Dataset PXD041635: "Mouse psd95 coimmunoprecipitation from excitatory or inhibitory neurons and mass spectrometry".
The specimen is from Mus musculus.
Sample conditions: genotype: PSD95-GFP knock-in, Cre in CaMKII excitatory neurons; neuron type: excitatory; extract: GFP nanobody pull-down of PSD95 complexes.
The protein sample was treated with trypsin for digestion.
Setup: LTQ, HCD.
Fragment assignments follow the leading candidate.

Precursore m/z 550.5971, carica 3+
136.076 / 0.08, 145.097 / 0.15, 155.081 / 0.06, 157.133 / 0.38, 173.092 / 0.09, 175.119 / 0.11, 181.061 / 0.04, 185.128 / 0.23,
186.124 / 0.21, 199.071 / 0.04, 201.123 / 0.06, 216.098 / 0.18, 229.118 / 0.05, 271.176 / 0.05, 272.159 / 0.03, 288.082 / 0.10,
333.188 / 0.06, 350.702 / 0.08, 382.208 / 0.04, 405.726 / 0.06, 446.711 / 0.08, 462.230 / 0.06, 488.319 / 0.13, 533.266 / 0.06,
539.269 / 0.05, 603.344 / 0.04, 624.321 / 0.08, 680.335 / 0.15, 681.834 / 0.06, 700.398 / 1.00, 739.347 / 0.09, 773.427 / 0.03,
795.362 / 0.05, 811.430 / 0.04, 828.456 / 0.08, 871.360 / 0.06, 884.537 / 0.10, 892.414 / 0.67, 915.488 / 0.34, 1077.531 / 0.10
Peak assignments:
mz,ion
175.119,y1 +R
333.188,y3 +AS
462.230,y4 +E
533.266,y5 +A
680.335,y6 +F
795.362,y7 +D
892.414,y8 +P
446.711,y8++
1077.531,y10 +GK
539.269,y10++
624.321,y12++ +GL
681.834,y13++ +N(deam)
739.347,y14++ +D
173.092,b2 +AT
155.081,b2-H2O
145.097,a2
288.082,int DN(deam)G
Ranked matches:
1. ATDN(deam)GLGKPDFAEASR, near certain, 99%
Chemical formula: C69H108N20O27
Monoisotopic mass: 1648.7693 Da
Cleavages seen: 11 of 15
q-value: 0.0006
Source protein: Potassium voltage-gated channel subfamily A member 6 (Kcna6, Q61923)
Order taken from the database: A1-T2, G5-L6, G7-K8, A14-S15